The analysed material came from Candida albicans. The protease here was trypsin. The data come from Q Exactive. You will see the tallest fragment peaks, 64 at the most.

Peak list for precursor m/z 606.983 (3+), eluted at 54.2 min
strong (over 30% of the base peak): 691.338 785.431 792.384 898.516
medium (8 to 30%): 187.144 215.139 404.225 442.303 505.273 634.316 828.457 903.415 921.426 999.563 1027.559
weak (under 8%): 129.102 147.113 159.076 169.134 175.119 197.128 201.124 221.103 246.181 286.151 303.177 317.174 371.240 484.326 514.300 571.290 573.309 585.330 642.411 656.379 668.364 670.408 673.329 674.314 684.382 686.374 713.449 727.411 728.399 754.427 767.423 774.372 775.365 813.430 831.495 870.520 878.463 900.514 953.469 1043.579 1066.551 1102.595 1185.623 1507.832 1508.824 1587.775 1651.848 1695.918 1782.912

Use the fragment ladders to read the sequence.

At charge 3+, a precursor m/z of 606.983 gives a neutral mass of 1817.927 Da.

The y series goes from the C-terminus, and its starting value is water plus a proton (19.018):
y1 175.119: +156.101 = R
y2 303.177: +128.058 = Q
y3 404.225: +101.048 = T
y4 505.273: +101.048 = T
y5 634.316: +129.043 = E
y6 691.338: +57.022 = G
y7 792.384: +101.046 = T
y8 921.426: +129.042 = E
Mass difference, last y ion to MH+: 897.51 = a stretch of undetermined residues

Starting from a proton (1.007), the b series reads from the N-terminus:
b2 215.139: +214.132 = perhaps L/I + T (order unknown)
b3 371.240: +156.101 = R
b4 484.326: +113.086 = L/I
b5 670.408: +186.082 = W
b6 785.431: +115.023 = D
b7 898.516: +113.085 = L/I
b8 1027.559: +129.043 = E
b10 1185.623: +158.064 = perhaps A + S, or G + T (order unknown)

These steps get as far as <gap 214.132>RLWDLETGETTQR, leaving the gaps open. I and L are not distinguished.

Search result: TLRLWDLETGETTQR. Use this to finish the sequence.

214.132 = TL (calculated 214.132)
The peptide's calculated mass is 1817.927 Da.

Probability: 99%
Marked peaks: 785.431 is b(6), 792.384 is y(7), 691.338 is y(6), 898.516 is b(7), 505.273 is y(4), 187.144 is a(2), 1027.559 is b(8), 634.316 is y(5), 903.415 is y(8)-H2O, 921.426 is y(8), 999.563 is a(8), 404.225 is y(3), 215.139 is b(2), 670.408 is b(5), 175.119 is y(1), 371.240 is b(3), 673.329 is y(6)-H2O, 870.520 is a(7), 774.372 is y(7)-H2O, 484.326 is b(4), 159.076 is int TG, 1185.623 is b(10), 197.128 is b(2)-H2O, 775.365 is y(7)-NH3, 303.177 is y(2), 674.314 is y(6)-NH3, 767.423 is b(6)-H2O, 1587.775 is y(13)-NH3, 286.151 is y(2)-NH3, 642.411 is a(5)